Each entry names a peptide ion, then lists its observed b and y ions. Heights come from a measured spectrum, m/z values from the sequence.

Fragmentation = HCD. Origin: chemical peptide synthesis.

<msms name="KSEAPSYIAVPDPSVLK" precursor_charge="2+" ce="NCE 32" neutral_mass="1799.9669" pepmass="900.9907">
<m_z>147.1128 216.1343 260.1969 345.1768 359.2653 416.2140 446.2973 474.2453 513.2667 543.3501 600.2988 658.3770 755.4298 763.3621 854.4982 876.4462 925.5353 947.4833 1038.6194 1046.5516 1201.6827 1258.6313 1288.7147 1385.7675 1442.7162 1456.8046 1672.8793</m_z>
<intensity>8 4 18 3 5 18 3 2 1 100 2 1 36 6 6 9 9 7 5 25 2 11 2 12 1 1 1</intensity>
<ann>"y1" "b2" "y2" "b3" "y3" "b4" "y4" "b9^2" "b5" "y5" "b6" "y6" "y7" "b7" "y8" "b8" "y9" "b9" "y10" "b10" "y11" "b12" "y12" "y13" "b14" "y14" "y16"</ann>
</msms>

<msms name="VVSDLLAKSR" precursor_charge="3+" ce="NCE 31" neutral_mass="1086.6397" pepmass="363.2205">
<m_z>175.1190 199.1441 231.1452 262.1510 287.6872 344.2292 390.2459 401.7427 445.2587 461.2831 494.7929 574.3671 687.4512 802.4781 889.5101</m_z>
<intensity>22 10 2 13 14 28 26 14 52 100 14 73 23 15 15</intensity>
<ann>"y1" "b2" "y4^2" "y2" "y5^2" "y6^2" "y3" "y7^2" "y8^2" "y4" "y9^2" "y5" "y6" "y7" "y8"</ann>
</msms>

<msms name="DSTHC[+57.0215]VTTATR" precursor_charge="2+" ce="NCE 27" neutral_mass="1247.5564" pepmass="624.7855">
<m_z>175.1190 203.0663 276.1666 347.2037 441.1729 448.2514 473.2322 523.7560 549.2991 567.2720 601.2035 648.3675 700.2719 801.3196 808.3982 902.3672 945.4571 973.4044 1046.5048 1074.4520</m_z>
<intensity>9 2 5 6 30 10 100 46 39 43 21 45 13 5 97 2 20 3 4 2</intensity>
<ann>"y1" "b2" "y2" "y3" "b4" "y4" "y8^2" "y9^2" "y5" "y10^2" "b5" "y6" "b6" "b7" "y7" "b8" "y8" "b9" "y9" "b10"</ann>
</msms>

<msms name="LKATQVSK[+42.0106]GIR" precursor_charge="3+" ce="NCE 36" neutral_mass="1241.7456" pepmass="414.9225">
<m_z>175.1190 242.1863 258.1686 271.6685 288.2030 301.6847 313.2234 345.2245 414.2711 515.3300 542.3297 602.3621 641.3981 701.4304 829.4890 930.5367 1001.5738</m_z>
<intensity>33 10 4 2 6 2 9 70 3 47 10 100 2 18 3 2 2</intensity>
<ann>"y1" "b2" "y4^2" "b5^2" "y2" "y5^2" "b3" "y3" "b4" "y4" "b5" "y5" "b6" "y6" "y7" "y8" "y9"</ann>
</msms>

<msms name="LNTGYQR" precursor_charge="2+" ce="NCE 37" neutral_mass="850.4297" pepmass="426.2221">
<m_z>175.1190 228.1343 303.1775 466.2408 523.2623 624.3100 738.3529</m_z>
<intensity>23 19 22 25 48 100 68</intensity>
<ann>"y1" "b2" "y2" "y3" "y4" "y5" "y6"</ann>
</msms>

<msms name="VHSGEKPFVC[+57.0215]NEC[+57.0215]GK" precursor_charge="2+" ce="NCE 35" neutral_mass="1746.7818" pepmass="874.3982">
<m_z>147.1128 204.1343 237.1346 324.1666 364.1649 381.1881 493.2075 510.2307 607.2504 638.3256 767.2811 824.8640 866.3495 882.4468 981.5153 1013.4179 1110.4707 1238.5657 1424.6296 1511.6617</m_z>
<intensity>7 14 100 19 31 2 9 16 14 10 31 8 14 4 5 6 53 9 6 13</intensity>
<ann>"y1" "y2" "b2" "b3" "y3" "b4" "y4" "b5" "y5" "b6" "y6" "y14^2" "y7" "b8" "b9" "y8" "y9" "y10" "y12" "y13"</ann>
</msms>